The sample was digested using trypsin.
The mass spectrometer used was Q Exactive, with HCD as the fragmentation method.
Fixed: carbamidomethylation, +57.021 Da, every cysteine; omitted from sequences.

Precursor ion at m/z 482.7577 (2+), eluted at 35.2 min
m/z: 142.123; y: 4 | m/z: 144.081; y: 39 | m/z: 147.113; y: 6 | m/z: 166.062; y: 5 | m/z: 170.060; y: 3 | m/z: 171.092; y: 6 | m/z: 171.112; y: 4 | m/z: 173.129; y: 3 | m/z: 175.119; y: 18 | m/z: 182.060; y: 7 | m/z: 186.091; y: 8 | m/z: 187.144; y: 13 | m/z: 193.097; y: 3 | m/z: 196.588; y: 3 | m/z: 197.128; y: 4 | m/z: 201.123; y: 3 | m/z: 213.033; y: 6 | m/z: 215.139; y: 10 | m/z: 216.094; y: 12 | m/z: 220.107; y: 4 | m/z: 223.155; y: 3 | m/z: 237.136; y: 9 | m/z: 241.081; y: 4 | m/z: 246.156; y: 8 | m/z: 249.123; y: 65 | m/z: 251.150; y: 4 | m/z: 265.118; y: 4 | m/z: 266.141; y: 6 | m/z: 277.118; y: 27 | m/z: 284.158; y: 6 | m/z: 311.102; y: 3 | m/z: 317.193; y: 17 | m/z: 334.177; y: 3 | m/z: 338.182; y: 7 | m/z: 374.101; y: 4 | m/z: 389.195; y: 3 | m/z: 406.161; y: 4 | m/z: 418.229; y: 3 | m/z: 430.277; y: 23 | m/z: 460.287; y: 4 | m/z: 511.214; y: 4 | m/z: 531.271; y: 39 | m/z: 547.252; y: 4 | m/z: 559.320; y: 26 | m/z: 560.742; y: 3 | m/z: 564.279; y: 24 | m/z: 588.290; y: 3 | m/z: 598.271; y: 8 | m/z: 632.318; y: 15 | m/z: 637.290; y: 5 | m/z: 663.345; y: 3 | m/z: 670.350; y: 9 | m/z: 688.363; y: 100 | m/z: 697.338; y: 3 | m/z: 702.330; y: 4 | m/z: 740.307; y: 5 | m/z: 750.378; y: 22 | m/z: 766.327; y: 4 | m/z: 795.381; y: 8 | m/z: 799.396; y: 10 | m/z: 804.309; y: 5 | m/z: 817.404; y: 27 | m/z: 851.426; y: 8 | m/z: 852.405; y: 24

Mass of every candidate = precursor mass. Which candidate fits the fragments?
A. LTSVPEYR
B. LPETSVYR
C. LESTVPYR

Chosen: A (LTSVPEYR). Matched b and y ions per candidate: 7 for A, 3 for B and 3 for C.

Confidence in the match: almost certain
Fragment assignments: 175.119 -> y1, 187.144 -> a2, 197.128 -> b2-H2O, 215.139 -> b2, 284.158 -> b3-H2O, 338.182 -> y2, 547.252 -> y4-NH3, 564.279 -> y4, 663.345 -> y5, 750.378 -> y6, 851.426 -> y7
Probable second peptide in the scan: FEEELAAR (2+, m/z 482.74): 246.156 -> y2, 277.118 -> b2, 317.193 -> y3, 406.161 -> b3, 430.277 -> y4, 559.320 -> y5, 688.363 -> y6, 817.404 -> y7